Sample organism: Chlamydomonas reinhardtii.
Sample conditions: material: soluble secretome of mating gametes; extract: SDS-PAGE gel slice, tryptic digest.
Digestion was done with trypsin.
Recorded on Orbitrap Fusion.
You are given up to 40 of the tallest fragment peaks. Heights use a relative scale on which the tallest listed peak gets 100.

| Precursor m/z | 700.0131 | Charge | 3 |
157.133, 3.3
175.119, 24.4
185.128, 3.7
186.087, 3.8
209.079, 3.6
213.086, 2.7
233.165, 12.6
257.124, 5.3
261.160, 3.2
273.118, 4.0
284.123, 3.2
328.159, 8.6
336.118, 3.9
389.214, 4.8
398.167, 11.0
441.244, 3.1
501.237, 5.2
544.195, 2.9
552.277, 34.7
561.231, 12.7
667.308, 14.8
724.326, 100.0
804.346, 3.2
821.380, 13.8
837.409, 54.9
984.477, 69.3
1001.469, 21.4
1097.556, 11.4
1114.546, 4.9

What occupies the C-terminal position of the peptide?
Arginine (R).

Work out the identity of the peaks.
y1 +R 175.119 | y3 +VD 389.214 | y4 +Y 552.277 | y5 +D 667.308 | y6 +G 724.326 | y7 +L 837.409 | y8 +F 984.477 | y9 +L 1097.556 | b2 +IA 185.128 | b5 +GQA 441.244 | b10 1001.469 | b11 +L 1114.546 | y2-NH3 273.118 | b9-NH3 821.380 | a2 157.133 | internal-GQ 186.087 | internal-PD 213.086 | internal-LF-CO 233.165 | internal-AGQ 257.124 | internal-LF 261.160 | internal-APD 284.123 | internal-AGQA 328.159 | internal-GDY 336.118 | internal-PDAN 398.167 | internal-PDANY 561.231

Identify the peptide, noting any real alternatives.
* IAGQAPDANYLFLGDYVDR: 0.99

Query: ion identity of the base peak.
The ion at m/z 724.326 is y6, corresponding to the last 6 residues (GDYVDR), charge 1+.